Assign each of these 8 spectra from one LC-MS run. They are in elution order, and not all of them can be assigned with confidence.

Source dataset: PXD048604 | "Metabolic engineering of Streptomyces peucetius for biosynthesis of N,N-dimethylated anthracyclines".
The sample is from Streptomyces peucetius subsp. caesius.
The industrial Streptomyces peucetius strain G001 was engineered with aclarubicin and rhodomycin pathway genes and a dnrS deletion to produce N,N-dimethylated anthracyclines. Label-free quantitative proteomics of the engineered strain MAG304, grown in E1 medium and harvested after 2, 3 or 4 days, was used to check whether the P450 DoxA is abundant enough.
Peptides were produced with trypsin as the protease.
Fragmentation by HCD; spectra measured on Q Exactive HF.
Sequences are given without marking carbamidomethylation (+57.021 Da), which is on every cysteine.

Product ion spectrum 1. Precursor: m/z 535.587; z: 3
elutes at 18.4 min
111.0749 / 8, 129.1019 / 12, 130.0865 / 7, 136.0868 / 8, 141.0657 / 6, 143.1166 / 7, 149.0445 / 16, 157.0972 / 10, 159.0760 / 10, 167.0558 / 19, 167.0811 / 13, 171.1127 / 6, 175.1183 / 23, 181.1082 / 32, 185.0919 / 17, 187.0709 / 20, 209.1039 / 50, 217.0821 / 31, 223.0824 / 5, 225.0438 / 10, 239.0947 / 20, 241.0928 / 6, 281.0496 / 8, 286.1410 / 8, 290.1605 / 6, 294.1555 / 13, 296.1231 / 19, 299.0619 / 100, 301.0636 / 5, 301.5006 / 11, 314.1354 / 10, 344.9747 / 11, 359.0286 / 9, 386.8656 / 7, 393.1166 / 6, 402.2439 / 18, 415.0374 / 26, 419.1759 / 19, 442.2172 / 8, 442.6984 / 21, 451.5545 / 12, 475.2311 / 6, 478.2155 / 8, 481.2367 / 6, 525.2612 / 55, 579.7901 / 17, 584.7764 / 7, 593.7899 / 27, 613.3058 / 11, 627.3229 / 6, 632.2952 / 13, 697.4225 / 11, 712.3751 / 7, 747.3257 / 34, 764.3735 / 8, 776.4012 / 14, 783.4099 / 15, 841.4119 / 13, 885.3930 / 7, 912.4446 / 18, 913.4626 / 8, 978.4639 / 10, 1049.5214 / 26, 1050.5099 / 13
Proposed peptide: HAVDQLRGGDHPSES
Conf.: about even, 60%
Labelled peaks:
m/z 525.2612: b10++
m/z 209.1039: b2
m/z 181.1082: a2
m/z 217.0821: y2-H2O
m/z 593.7899: b11++
m/z 1049.5214: b10
m/z 296.1231: PSE-H2O internal
m/z 419.1759: y4
m/z 314.1354: PSE internal
m/z 286.1410: AVD internal
m/z 290.1605: b3-H2O

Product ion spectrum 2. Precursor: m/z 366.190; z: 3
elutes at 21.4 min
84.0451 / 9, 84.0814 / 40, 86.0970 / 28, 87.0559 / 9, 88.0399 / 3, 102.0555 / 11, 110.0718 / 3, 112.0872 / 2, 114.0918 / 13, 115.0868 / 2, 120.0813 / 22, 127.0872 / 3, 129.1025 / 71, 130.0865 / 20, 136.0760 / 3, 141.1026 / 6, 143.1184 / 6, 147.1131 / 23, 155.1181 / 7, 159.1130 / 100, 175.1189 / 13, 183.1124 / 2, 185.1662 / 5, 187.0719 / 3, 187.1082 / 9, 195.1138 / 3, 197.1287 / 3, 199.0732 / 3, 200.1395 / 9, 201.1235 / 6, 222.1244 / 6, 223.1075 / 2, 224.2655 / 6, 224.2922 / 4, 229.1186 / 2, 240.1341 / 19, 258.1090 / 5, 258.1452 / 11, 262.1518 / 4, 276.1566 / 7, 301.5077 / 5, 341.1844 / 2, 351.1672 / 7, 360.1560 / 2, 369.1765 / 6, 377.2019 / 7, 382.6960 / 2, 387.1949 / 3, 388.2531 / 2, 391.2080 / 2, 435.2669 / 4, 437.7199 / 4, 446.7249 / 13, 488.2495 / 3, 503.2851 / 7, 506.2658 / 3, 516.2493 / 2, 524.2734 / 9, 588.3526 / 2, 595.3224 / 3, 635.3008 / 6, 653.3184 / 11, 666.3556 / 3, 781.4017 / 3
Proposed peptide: SVEKEFTEK
Conf.: almost certain, 99%
Formula: C48H77N11O18
Theoretical neutral mass: 1095.5448 Da
Intensity explained: 63%
Protein's organism: Streptomyces peucetius
Order taken from the database: S1-V2
Labelled peaks:
m/z 159.1130: a2
m/z 129.1025: y1-H2O
m/z 84.0814: immonium K-NH3
m/z 147.1131: y1
m/z 120.0813: immonium F
m/z 130.0865: y1-NH3
m/z 446.7249: y7-H2O++
m/z 102.0555: immonium E
m/z 653.3184: y5
m/z 258.1452: y2-H2O
m/z 187.1082: b2
m/z 524.2734: y4
m/z 84.0451: immonium E-H2O
m/z 377.2019: y3
m/z 276.1566: y2
m/z 201.1235: VE-CO internal
m/z 635.3008: y5-H2O
m/z 506.2658: y4-H2O
m/z 781.4017: y6
m/z 391.2080: y6++
m/z 229.1186: VE internal
m/z 382.6960: y6-NH3++

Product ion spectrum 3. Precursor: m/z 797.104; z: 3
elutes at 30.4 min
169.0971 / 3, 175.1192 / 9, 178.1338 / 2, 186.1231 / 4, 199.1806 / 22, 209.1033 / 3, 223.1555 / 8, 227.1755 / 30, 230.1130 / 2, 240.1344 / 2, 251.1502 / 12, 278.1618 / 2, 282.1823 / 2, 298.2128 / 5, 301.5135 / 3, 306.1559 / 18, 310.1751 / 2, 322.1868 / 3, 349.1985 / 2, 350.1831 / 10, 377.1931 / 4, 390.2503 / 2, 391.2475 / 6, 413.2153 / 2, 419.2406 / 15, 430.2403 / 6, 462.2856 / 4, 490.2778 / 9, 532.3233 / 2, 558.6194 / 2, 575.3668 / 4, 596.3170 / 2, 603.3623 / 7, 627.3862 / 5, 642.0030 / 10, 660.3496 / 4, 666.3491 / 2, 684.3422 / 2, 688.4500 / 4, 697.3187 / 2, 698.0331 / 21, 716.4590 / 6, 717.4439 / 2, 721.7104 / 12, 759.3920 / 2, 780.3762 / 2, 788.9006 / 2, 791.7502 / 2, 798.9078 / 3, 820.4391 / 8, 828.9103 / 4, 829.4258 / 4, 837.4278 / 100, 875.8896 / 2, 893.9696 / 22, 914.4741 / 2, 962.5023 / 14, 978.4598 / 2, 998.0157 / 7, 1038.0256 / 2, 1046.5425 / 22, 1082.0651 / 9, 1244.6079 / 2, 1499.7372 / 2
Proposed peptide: LLAPAHLPQEQSQRPGHVPSAR
Conf.: almost certain, 99%
Formula: C104H169N35O30
Theoretical neutral mass: 2388.2775 Da
Intensity explained: 78%
Protein's organism: Streptomyces peucetius
Order taken from the database: Q9-E10, S12-R14, P15-V18, P19-A21
Labelled peaks:
m/z 837.4278: y15++
m/z 227.1755: b2
m/z 199.1806: a2
m/z 893.9696: y16++
m/z 1046.5425: y19++
m/z 698.0331: y19+++
m/z 306.1559: PAH internal
m/z 419.2406: PAHL internal
m/z 962.5023: y17++
m/z 721.7104: y20+++
m/z 251.1502: HL internal
m/z 175.1192: y1
m/z 1082.0651: y20++
m/z 820.4391: y8
m/z 223.1555: HL-CO internal
m/z 603.3623: b6
m/z 998.0157: y18++
m/z 430.2403: y4
m/z 298.2128: b3
m/z 660.3496: y12++
m/z 575.3668: a6
m/z 828.9103: y15-NH3++
m/z 377.1931: APAH internal
m/z 169.0971: AP internal
m/z 209.1033: AH internal
m/z 322.1868: AHL internal
m/z 413.2153: y4-NH3
m/z 788.9006: y14++
m/z 240.1344: APA internal
m/z 596.3170: y11++
m/z 1038.0256: y19-NH3++
m/z 282.1823: LAP internal

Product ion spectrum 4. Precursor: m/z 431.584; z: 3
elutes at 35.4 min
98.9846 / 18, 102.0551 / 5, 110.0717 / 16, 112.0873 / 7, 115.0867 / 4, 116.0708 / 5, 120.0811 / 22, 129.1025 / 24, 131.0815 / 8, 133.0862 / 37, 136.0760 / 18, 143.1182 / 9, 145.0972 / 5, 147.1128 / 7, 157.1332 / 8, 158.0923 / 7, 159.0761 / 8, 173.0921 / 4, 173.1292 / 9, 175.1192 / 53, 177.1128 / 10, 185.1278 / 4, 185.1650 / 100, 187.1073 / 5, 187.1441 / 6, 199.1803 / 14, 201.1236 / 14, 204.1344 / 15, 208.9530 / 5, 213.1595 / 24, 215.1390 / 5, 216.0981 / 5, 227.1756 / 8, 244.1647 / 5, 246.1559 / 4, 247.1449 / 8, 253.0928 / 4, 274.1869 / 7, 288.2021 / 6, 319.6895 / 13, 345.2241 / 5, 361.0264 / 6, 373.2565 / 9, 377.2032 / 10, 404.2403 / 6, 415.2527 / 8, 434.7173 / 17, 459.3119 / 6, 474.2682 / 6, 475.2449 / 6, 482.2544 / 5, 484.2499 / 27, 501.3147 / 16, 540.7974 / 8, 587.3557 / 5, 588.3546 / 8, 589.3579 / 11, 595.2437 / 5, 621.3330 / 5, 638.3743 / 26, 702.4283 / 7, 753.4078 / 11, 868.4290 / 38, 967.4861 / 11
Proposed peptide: VLLVDDHQVVR
Conf.: almost certain, 99%
Formula: C57H97N17O17
Theoretical neutral mass: 1291.7248 Da
Intensity explained: 54%
Protein's organism: Streptomyces peucetius
Order taken from the database: V1-L2
Labelled peaks:
m/z 185.1650: a2
m/z 175.1192: y1
m/z 868.4290: y7
m/z 484.2499: y8++
m/z 638.3743: y5
m/z 213.1595: b2
m/z 434.7173: y7++
m/z 501.3147: y4
m/z 110.0717: immonium H
m/z 199.1803: LL-CO internal
m/z 319.6895: y5++
m/z 967.4861: y8
m/z 753.4078: y6
m/z 377.2032: y6++
m/z 373.2565: y3
m/z 227.1756: LL internal
m/z 540.7974: y9++
m/z 112.0873: immonium R-NH3
m/z 274.1869: y2
m/z 158.0923: y1-NH3
m/z 475.2449: y8-H2O++
m/z 253.0928: DH internal

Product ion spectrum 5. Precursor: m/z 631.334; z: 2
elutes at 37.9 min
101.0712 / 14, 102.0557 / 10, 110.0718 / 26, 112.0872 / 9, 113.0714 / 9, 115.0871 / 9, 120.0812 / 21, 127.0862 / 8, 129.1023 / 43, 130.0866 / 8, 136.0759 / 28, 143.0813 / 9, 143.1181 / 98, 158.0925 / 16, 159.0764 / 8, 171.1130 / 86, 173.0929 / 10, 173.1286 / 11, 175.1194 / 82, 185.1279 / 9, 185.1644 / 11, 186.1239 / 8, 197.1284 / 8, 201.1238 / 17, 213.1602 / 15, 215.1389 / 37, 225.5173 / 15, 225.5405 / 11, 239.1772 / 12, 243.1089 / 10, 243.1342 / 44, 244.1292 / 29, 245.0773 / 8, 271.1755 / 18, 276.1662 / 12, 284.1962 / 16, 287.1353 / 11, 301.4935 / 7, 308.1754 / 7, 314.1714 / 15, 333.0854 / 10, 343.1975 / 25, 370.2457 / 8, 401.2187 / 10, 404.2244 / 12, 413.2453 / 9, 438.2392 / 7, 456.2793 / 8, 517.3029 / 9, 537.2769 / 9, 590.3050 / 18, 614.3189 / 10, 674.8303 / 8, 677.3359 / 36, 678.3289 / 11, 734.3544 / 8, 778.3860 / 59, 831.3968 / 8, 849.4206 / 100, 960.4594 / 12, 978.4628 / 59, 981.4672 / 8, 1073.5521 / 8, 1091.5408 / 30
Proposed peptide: AVLEATSWQTR
Conf.: almost certain, 99%
Formula: C55H88N16O18
Theoretical neutral mass: 1260.6463 Da
Intensity explained: 62%
Order taken from the database: A1-V2
Labelled peaks:
m/z 849.4206: y7
m/z 143.1181: a2
m/z 171.1130: b2
m/z 175.1194: y1
m/z 978.4628: y8
m/z 778.3860: y6
m/z 243.1342: LE internal
m/z 215.1389: LE-CO internal
m/z 677.3359: y5
m/z 1091.5408: y9
m/z 590.3050: y4
m/z 284.1962: b3
m/z 158.0925: y1-NH3
m/z 314.1714: LEA internal
m/z 213.1602: VL internal
m/z 101.0712: immonium Q
m/z 404.2244: y3
m/z 276.1662: y2
m/z 960.4594: y8-H2O
m/z 185.1644: VL-CO internal
m/z 173.0929: AT internal
m/z 102.0557: immonium E
m/z 112.0872: immonium R-NH3
m/z 537.2769: y9-H2O++

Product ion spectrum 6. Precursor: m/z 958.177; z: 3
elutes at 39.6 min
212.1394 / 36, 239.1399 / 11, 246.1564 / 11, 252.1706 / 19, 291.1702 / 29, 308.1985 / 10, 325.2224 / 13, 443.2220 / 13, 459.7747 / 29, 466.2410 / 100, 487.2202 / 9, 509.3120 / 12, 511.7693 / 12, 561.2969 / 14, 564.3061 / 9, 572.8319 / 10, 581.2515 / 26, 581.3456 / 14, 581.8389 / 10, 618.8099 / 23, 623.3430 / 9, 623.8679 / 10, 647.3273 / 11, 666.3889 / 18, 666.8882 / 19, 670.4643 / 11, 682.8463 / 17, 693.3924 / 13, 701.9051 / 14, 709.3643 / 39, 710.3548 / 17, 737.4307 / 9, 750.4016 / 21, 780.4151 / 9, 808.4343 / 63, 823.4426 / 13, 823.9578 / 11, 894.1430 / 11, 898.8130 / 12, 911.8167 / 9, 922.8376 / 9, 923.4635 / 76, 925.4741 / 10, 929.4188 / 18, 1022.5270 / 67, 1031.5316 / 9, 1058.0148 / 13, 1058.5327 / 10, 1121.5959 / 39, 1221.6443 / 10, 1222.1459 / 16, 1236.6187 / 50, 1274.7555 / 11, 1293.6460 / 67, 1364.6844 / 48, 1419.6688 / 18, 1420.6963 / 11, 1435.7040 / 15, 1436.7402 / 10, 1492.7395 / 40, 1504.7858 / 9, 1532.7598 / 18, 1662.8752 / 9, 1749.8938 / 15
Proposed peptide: (ac)-M(ox)KIILTHEVSGLGAAGDVVDVKDGYAR
Conf.: more likely than not, 75%
Lower-ranked matches: M(ox)K(ac)IILTHEVSGLGAAGDVVDVKDGYAR (less likely, 15%)
Protein's organism: Streptomyces peucetius
Labelled peaks (first sequence):
m/z 466.2410: y4
m/z 923.4635: y8
m/z 1022.5270: y9
m/z 1293.6460: y12
m/z 808.4343: y7
m/z 1236.6187: y11
m/z 1364.6844: y13
m/z 1492.7395: y15
m/z 1121.5959: y10
m/z 709.3643: y6
m/z 618.8099: y11++
m/z 682.8463: y13++
m/z 1222.1459: y24++ isotope
m/z 1749.8938: y18
m/z 1435.7040: y14
m/z 561.2969: y10++
m/z 511.7693: y9++
m/z 647.3273: y12++
m/z 246.1564: y2
m/z 1221.6443: y24++

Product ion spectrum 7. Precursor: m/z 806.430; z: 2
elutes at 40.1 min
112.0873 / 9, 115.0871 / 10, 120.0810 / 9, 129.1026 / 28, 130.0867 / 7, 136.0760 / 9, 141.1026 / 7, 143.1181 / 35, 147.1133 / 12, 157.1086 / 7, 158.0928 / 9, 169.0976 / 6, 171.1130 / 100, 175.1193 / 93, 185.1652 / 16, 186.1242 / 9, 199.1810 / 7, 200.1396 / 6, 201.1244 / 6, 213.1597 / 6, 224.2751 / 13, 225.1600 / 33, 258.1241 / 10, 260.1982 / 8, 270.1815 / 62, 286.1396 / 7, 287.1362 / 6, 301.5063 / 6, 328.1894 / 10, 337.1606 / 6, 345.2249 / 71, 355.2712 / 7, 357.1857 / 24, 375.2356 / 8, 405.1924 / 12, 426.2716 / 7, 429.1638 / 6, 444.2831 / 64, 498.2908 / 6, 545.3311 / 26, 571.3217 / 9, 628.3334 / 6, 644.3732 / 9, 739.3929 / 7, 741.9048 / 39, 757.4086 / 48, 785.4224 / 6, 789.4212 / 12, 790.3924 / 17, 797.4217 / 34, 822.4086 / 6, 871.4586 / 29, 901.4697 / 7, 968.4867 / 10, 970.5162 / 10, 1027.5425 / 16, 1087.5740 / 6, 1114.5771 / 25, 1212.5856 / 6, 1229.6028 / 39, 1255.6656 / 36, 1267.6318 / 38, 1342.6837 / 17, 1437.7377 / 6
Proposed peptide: EARPASVQELADAVR
Conf.: almost certain, 99%
Formula: C67H114N22O24
Theoretical neutral mass: 1610.8376 Da
Intensity explained: 34%
Order taken from the database: A2-R3, P4-A5, S6-V7, Q8-E9, L10-D12, A13-V14
Labelled peaks:
m/z 175.1193: y1
m/z 345.2249: y3
m/z 741.9048: y14++
m/z 1267.6318: b12
m/z 1255.6656: y12
m/z 797.4217: prec-H2O++
m/z 357.1857: b3
m/z 968.4867: b9
m/z 112.0873: immonium R-NH3
m/z 644.3732: y6
m/z 158.0928: y1-NH3
m/z 157.1086: y1-H2O
m/z 286.1396: DAV internal
m/z 901.4697: y8
m/z 1437.7377: b14
m/z 822.4086: b8-NH3
m/z 1087.5740: y10
m/z 628.3334: y12++

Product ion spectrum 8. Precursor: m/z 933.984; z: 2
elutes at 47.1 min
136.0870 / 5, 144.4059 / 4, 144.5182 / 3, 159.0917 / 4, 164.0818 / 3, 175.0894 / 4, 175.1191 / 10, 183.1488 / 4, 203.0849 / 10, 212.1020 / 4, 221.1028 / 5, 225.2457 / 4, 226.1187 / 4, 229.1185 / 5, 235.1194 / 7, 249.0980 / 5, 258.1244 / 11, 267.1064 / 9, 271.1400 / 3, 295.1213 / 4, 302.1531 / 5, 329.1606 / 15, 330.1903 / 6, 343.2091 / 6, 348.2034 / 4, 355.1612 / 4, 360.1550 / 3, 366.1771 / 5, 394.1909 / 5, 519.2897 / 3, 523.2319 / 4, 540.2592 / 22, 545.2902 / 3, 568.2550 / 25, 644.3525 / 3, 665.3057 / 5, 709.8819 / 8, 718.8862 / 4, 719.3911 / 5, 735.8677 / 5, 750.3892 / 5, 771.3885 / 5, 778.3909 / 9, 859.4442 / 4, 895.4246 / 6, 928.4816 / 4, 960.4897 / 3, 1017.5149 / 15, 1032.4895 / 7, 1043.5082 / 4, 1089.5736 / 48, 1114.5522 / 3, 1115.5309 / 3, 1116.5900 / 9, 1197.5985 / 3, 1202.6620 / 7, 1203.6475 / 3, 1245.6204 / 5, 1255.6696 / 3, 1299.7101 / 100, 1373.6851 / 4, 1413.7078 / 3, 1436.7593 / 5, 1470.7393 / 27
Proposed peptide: AMVEHPIPAMASITGSVR
Conf.: almost certain, 98%
Formula: C80H135N23O24S2
Theoretical neutral mass: 1865.9492 Da
Intensity explained: 59%
Order taken from the database: A1-M2, P8-I13, T14-V17
Labelled peaks:
m/z 1299.7101: y13
m/z 1089.5736: y11
m/z 568.2550: b5
m/z 540.2592: a5
m/z 203.0849: b2
m/z 175.1191: y1
m/z 778.3909: b7
m/z 267.1064: EH internal
m/z 709.8819: y14-H2O++
m/z 1202.6620: y12
m/z 235.1194: HP internal
m/z 343.2091: y3-H2O
m/z 719.3911: y14++ isotope
m/z 366.1771: VEH internal
m/z 302.1531: b3
m/z 665.3057: b6
m/z 229.1185: VE internal
m/z 1436.7593: y14
m/z 249.0980: EH-H2O internal
m/z 718.8862: y14++
m/z 175.0894: a2
m/z 348.2034: HPI internal
m/z 519.2897: y5
m/z 545.2902: y11++